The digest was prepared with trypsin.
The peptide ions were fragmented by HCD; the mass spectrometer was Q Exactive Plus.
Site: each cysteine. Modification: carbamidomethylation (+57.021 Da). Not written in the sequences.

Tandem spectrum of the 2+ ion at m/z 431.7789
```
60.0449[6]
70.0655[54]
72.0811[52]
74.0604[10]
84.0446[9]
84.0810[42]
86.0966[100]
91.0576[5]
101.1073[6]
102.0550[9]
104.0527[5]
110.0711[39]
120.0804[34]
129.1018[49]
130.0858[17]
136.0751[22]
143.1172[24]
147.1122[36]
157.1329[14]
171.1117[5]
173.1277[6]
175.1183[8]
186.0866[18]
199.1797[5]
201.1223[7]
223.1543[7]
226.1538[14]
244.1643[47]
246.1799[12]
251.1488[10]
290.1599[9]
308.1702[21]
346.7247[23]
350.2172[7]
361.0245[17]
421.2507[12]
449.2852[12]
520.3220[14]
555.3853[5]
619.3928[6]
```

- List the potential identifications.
  GIHIVVPK (confident)

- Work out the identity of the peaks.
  [(70.0655, "immonium P"), (72.0811, "immonium V"), (84.0810, "immonium K-NH3"), (86.0966, "immonium L/I"), (101.1073, "immonium K"), (110.0711, "immonium H"), (129.1018, "y1-H2O"), (130.0858, "y1-NH3"), (143.1172, "a2"), (147.1122, "y1"), (171.1117, "b2"), (223.1543, "internal-IH-CO"), (226.1538, "y2-H2O"), (244.1643, "y2"), (251.1488, "internal-IH"), (290.1599, "b3-H2O"), (308.1702, "b3"), (346.7247, "y6^2+"), (350.2172, "internal-HIV"), (421.2507, "b4"), (449.2852, "internal-HIVV"), (520.3220, "b5"), (555.3853, "y5"), (619.3928, "b6")]

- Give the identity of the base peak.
  At m/z 86.0966: immonium L/I, corresponding to the immonium ion of leucine or isoleucine.